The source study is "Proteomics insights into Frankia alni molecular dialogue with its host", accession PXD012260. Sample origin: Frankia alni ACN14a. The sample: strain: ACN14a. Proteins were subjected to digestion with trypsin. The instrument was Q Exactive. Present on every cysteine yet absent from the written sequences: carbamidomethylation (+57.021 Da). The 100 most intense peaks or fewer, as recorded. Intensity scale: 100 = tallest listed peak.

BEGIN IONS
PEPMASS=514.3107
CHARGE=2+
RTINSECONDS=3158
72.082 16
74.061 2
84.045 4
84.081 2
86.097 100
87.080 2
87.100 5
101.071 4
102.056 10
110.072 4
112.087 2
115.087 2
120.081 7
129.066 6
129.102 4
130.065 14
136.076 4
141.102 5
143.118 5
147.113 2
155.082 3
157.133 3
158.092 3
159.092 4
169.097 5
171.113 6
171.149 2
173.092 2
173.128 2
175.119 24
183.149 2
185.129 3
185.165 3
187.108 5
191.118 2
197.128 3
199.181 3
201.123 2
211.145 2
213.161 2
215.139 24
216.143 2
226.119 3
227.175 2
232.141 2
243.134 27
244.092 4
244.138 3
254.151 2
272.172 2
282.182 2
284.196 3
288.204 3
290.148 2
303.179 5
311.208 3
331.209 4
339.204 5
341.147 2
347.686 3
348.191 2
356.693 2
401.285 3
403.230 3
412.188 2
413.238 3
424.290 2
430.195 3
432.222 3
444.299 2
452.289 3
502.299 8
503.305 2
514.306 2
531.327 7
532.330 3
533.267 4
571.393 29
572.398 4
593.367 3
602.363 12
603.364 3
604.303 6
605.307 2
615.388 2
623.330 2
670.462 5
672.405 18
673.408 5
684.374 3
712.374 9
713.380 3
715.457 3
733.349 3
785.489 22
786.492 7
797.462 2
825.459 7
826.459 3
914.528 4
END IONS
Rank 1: IEIGIVLDR [99%]
Mods: none; Formula: C46H82N12O14; Calculated monoisotopic mass: 1026.6073 Da; Cleavages seen: 8 of 8; From protein: TetR-type transcriptional regulator (FRAAL1437, Q0RQS8); Residues: 187-195; Measured neutral mass: 1026.607 Da
Peak labels: 72.08 -> imm. V, 84.05 -> imm. E-H2O, 86.10 -> imm. L/I, 87.10 -> imm. L/I isotope, 102.06 -> imm. E, 112.09 -> imm. R-NH3, 158.09 -> y1-NH3+, 175.12 -> y1+, 185.17 -> IV-CO internal, 213.16 -> IV internal, 215.14 -> a2+, 216.14 -> a2+ isotope, 243.13 -> b2+, 244.14 -> b2+ isotope, 284.20 -> IGI internal, 290.15 -> y2+, 403.23 -> y3+, 413.24 -> b4+, 502.30 -> y4+, 503.31 -> y4+ isotope, 615.39 -> y5+, 672.41 -> y6+, 673.41 -> y6+ isotope, 785.49 -> y7+, 786.49 -> y7+ isotope, 914.53 -> y8+
Likely co-fragmented peptide: IGPAIIELEATEQR (3+), giving 171.11 -> b2+, 303.18 -> y2+, 339.20 -> b4+, 432.22 -> y3+, 452.29 -> b5+, 533.27 -> y4+, 604.30 -> y5+, 733.35 -> y6+